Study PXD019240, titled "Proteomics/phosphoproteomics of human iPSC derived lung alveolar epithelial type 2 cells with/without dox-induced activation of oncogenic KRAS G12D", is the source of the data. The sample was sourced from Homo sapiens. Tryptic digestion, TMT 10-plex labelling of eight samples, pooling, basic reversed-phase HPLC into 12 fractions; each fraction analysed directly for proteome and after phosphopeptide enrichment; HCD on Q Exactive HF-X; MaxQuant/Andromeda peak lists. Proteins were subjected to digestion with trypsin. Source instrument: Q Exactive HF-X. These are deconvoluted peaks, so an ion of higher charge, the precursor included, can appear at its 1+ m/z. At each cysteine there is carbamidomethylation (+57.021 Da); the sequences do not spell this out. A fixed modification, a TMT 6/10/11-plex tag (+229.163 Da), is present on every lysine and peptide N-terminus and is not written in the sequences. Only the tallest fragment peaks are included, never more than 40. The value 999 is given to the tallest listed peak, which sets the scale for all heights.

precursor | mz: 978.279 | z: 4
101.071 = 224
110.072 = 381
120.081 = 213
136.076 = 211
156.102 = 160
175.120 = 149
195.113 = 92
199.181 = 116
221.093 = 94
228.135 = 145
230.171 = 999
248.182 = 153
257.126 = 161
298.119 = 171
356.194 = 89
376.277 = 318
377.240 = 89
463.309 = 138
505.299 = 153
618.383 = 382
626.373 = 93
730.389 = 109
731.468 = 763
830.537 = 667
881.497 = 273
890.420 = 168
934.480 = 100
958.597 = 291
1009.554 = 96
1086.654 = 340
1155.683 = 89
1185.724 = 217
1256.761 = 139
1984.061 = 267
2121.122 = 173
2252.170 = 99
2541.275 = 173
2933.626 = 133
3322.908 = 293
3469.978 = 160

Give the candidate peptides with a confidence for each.
FQLLVQQVALGTMMHCQTLKDQPSAYSK
Confidence: 99%
Next best: none in contention

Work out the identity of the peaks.
376.277: y1; 463.309: y2; 626.373: y3; 881.497: y6; 1009.554: y7; 1984.061: y13; 2121.122: y14; 2252.170: y15; 2541.275: y18; 377.240: b1; 505.299: b2; 618.383: b3; 731.468: b4; 830.537: b5; 958.597: b6; 1086.654: b7; 1185.724: b8; 1256.761: b9; 228.135: int VQ; 257.126: int QQ; 356.194: int VQQ; 101.071: Imm-Q; 110.072: Imm-H; 120.081: Imm-F; 136.076: Imm-Y; 230.171: cleaved tag

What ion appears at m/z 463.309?
For m/z 463.309, the assignment is y2: the last 2 residues (SK), charge 1+.

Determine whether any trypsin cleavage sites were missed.
Cleavage was missed after K20, for a total of 1.

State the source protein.
Elongation factor Ts, mitochondrial (TSFM, P43897), residues 134 to 161.

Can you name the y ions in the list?
y1, y2, y3, y6, y7, y13, y14, y15 and y18.